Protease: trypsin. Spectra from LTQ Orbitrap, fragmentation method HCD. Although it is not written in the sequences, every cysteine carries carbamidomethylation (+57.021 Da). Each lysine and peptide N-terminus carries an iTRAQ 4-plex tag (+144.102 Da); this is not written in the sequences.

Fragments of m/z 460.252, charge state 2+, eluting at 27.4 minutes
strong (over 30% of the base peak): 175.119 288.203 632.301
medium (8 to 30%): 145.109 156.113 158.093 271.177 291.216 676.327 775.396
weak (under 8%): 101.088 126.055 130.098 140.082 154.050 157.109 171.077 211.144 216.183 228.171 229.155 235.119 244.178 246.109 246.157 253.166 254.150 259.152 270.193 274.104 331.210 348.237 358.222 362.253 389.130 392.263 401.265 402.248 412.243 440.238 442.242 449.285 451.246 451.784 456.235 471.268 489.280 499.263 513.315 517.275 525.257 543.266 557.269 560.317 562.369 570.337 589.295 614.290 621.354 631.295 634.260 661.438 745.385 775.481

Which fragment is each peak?
ion	m/z
y1 +R	175.119
y2 +L	288.203
y5 +EGD	589.295
y6 +S	676.327
b1 +V	244.178
b2 +S	331.210
b4 +EG	517.275
b5 +D	632.301
b6 +L	745.385
y1-H2O	157.109
y1-NH3	158.093
y2-H2O	270.193
y2-NH3	271.177
b3-H2O	442.242
b4-H2O	499.263
b5-H2O	614.290
a1	216.183
a4	489.280
precursor-H2O(2+)	451.246
SEG internal	274.104
SEGD internal	389.130
tag ion	145.109

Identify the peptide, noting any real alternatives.
VSEGDLR
Confidence: 0.95

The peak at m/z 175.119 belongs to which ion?
The ion y1 accounts for m/z 175.119: the last residue (R), charge 1+.

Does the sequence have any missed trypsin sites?
It has none.

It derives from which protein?
Replication factor C subunit 4 (RFC4, P35249), residues 233 to 239.

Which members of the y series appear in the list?
y1, y2, y5 and y6.